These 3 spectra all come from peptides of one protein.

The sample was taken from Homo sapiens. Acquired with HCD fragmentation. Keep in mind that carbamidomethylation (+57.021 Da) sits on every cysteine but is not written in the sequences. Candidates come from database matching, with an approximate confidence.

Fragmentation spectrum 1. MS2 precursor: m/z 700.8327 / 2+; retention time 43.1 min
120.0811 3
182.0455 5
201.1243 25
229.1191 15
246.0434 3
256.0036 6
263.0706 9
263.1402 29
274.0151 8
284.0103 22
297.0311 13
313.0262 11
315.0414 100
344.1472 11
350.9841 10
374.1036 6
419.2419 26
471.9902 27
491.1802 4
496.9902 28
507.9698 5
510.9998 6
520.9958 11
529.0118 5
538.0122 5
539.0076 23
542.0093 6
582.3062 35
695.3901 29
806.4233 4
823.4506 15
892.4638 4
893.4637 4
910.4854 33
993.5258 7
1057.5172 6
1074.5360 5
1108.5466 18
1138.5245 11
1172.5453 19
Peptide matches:
1. VEDM(ox)SQLYRPF (prob. 99%)
Peak labels:
m/z 263.14: y2
m/z 419.24: y3
m/z 582.31: y4
m/z 695.39: y5
m/z 823.45: y6
m/z 910.49: y7
m/z 1057.52: y8
m/z 1172.55: y9
m/z 229.12: b2
m/z 344.15: b3
m/z 491.18: b4
m/z 1138.52: b9
m/z 806.42: y6-17
m/z 892.46: y7-18
m/z 893.46: y7-17
m/z 993.53: y8-64
m/z 1108.55: y9-64
m/z 201.12: a2
m/z 263.07: internal-DM(ox)
m/z 120.08: immonium F

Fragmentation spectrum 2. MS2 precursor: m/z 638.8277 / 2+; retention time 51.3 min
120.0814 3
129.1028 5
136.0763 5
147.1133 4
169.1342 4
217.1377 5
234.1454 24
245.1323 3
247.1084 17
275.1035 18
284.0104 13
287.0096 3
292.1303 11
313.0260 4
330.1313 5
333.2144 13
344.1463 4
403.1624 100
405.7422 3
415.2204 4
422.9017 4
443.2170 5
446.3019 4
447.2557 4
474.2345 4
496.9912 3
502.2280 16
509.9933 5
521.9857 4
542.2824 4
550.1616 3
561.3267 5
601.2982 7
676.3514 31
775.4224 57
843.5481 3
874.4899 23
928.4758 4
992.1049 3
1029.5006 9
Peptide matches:
1. (pyro)-QYQVVDDIVSK (prob. 99%)
Peak labels:
m/z 147.11: y1
m/z 234.15: y2
m/z 333.21: y3
m/z 446.30: y4
m/z 561.33: y5
m/z 676.35: y6
m/z 775.42: y7
m/z 874.49: y8
m/z 275.10: b2
m/z 403.16: b3
m/z 502.23: b4
m/z 601.30: b5
m/z 129.10: y1-18
m/z 247.11: a2
m/z 474.23: a4
m/z 292.13: internal-YQ
m/z 330.13: internal-VDD
m/z 344.15: internal-DDI
m/z 415.22: internal-DIVS
m/z 443.22: internal-VDDI
m/z 136.08: immonium Y

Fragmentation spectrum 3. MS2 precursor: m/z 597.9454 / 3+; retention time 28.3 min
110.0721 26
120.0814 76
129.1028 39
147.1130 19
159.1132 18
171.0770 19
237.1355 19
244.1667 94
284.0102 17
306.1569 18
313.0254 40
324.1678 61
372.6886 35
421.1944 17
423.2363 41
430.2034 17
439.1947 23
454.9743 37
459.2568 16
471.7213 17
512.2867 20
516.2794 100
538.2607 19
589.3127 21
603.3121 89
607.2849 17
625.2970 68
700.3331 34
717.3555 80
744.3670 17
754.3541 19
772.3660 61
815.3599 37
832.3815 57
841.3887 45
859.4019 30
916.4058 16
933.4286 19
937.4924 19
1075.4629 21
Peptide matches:
1. SVHVSDFSTDNSGSQPK (prob. 99%)
Peak labels:
m/z 147.11: y1
m/z 244.17: y2
m/z 459.26: y4
m/z 516.28: y5
m/z 603.31: y6
m/z 717.36: y7
m/z 832.38: y8
m/z 933.43: y9
m/z 324.17: b3
m/z 423.24: b4
m/z 625.30: b6
m/z 772.37: b7
m/z 859.40: b8
m/z 430.20: b8^2+
m/z 1075.46: b10
m/z 129.10: y1-18
m/z 700.33: y7-17
m/z 815.36: y8-17
m/z 916.41: y9-17
m/z 306.16: b3-18
m/z 607.28: b6-18
m/z 754.35: b7-18
m/z 841.39: b8-18
m/z 421.19: b8-18^2+
m/z 471.72: b9-18^2+
m/z 159.11: a2
m/z 744.37: a7
m/z 237.14: internal-VH
m/z 439.19: internal-HVSD
m/z 110.07: immonium H
m/z 120.08: immonium F

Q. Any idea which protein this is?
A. Protein DBF4 homolog A (DBF4, Q9UBU7).

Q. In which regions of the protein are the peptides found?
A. VEDMSQLYRPF (222-232), QYQVVDDIVSK (323-333), SVHVSDFSTDNSGSQPK (489-505).

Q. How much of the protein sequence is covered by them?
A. Covered: 39 of 674 residues = 6%.